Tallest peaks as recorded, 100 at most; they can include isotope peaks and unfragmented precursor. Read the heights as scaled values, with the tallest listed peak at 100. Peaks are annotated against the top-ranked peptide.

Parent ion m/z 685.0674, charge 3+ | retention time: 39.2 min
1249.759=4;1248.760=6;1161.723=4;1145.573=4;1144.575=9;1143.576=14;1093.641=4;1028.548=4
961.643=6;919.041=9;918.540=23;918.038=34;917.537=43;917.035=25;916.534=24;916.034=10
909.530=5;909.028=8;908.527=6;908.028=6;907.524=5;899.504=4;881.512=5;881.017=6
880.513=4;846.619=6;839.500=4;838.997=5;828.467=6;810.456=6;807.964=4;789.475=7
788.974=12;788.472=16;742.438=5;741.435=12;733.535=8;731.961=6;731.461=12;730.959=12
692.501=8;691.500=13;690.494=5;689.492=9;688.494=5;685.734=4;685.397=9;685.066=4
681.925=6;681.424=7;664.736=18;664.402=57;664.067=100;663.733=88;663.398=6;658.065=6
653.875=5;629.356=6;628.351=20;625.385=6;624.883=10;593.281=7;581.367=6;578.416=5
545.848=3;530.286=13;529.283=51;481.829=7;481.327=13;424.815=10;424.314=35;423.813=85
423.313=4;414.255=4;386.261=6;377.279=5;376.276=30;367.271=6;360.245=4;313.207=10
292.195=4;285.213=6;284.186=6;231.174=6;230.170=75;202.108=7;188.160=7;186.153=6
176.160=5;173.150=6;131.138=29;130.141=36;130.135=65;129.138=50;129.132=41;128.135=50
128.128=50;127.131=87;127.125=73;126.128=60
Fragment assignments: 376.276 -> y1 +K(+229.16), 733.535 -> y2 +K(+229.16), 367.271 -> y2^2, 846.619 -> y3 +I, 423.813 -> y3^2, 961.643 -> y4 +D, 481.327 -> y4^2, 545.848 -> y5^2 +E, 1161.723 -> y6 +A, 581.367 -> y6^2, 1248.760 -> y7 +S, 624.883 -> y7^2, 681.424 -> y8^2 +L, 730.959 -> y9^2 +V, 788.472 -> y10^2 +D, 838.997 -> y11^2 +T, 593.281 -> b3 +(+229.16)-M(+15.99)TD, 414.255 -> b2-CH4SO, 529.283 -> b3-CH4SO, 628.351 -> b4-CH4SO, 741.435 -> b5-CH4SO, 828.467 -> b6-CH4SO, 899.504 -> b7-CH4SO, 1028.548 -> b8-CH4SO, 1143.576 -> b9-CH4SO, 663.733 -> precursor-CH4SO^3, 685.066 -> precursor^3, 230.170 -> cleaved tag, 126.128 -> reporter ion, 127.125 -> reporter ion, 127.131 -> reporter ion, 128.128 -> reporter ion, 128.135 -> reporter ion, 129.132 -> reporter ion, 129.138 -> reporter ion, 130.135 -> reporter ion, 130.141 -> reporter ion, 131.138 -> reporter ion, 231.174 -> cleaved tag 13C, 377.279 -> y1 13C, 424.314 -> y3^2 13C, 424.815 -> y3^2 13C2, 481.829 -> y4^2 13C, 530.286 -> b3-CH4SO 13C, 625.385 -> y7^2 13C, 629.356 -> b4-CH4SO 13C, 664.067 -> precursor-CH4SO^3 13C, 664.402 -> precursor-CH4SO^3 13C2, 664.736 -> precursor-CH4SO^3 13C3, 681.925 -> y8^2 13C, 685.397 -> precursor^3 13C, 685.734 -> precursor^3 13C2, 731.461 -> y9^2 13C, 731.961 -> y9^2 13C2, 742.438 -> b5-CH4SO 13C, 788.974 -> y10^2 13C, 789.475 -> y10^2 13C2, 839.500 -> y11^2 13C, 1144.575 -> b9-CH4SO 13C, 1145.573 -> b9-CH4SO 13C2, 1249.759 -> y7 13C
Likeliest peptide: (+229.16)-M(+15.99)TDVLSAEDIK(+229.16)K(+229.16)
ID confidence: secure
PTMs: a TMT 6/10/11-plex tag on the N-terminus, oxidation on M1, a TMT 6/10/11-plex tag on K11 and a TMT 6/10/11-plex tag on K12 | Formula: C81[13C]12H160N17[15N]3O28S | Error: +2.8 ppm | Matched intensity: 80% | Cleavages seen: 11 of 11 | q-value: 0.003 | Taxon: Mus musculus | Peptide ends: one end was not made by the enzyme | Stretches of unproven order: none

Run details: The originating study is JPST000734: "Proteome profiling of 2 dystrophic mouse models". The sample comes from Mus musculus. Proteins were cut into peptides with trypsin. Mass spectrometer: Q Exactive. Fragmentation method: HCD.